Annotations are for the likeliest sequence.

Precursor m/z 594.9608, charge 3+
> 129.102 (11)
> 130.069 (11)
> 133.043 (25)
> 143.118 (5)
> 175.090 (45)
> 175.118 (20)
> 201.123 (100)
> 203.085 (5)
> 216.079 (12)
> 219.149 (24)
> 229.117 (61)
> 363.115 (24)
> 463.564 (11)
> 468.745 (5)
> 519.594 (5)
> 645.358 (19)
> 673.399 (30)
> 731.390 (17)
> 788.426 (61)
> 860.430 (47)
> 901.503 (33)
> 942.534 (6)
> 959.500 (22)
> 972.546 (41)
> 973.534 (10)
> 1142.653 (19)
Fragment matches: 175.118 is y1 +R, 673.399 is y6, 788.426 is y7 +D, 901.503 is y8 +I, 972.546 is y9 +A, 1142.653 is y11 +GL, 645.358 is y12^2 +F, 203.085 is b2 +MA, 363.115 is b3 +C[Carbamidomethyl], 175.090 is a2, 201.123 is int(ID-CO), 229.117 is int(ID), 133.043 is immonium C(cam)
First choice: MAC[Carbamidomethyl]MFGLAIDAEIGKR
Probability: 99%
Alternatives: -
Modifications: carbamidomethylation on C3 | Molecular formula: C76H127N21O22S3 | Matched intensity: 72% | Bonds covered: 9 of 15 | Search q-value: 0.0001 | Neutral mass: 1781.861 Da | Residues whose order the peaks leave open: M1-A2, G6-L7, A11-K15

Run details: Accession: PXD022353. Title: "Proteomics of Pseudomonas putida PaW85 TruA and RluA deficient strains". This sample is of Pseudomonas putida KT2440 origin. Conditions of this sample: strain: PaW85 (KT2440 isogenic); material: whole cells; genotype: wild type; medium: M9 glucose + casamino acids; time: mid-log phase. Peptides were produced with trypsin as the protease. Measurements were performed with LTQ Orbitrap XL as the instrument.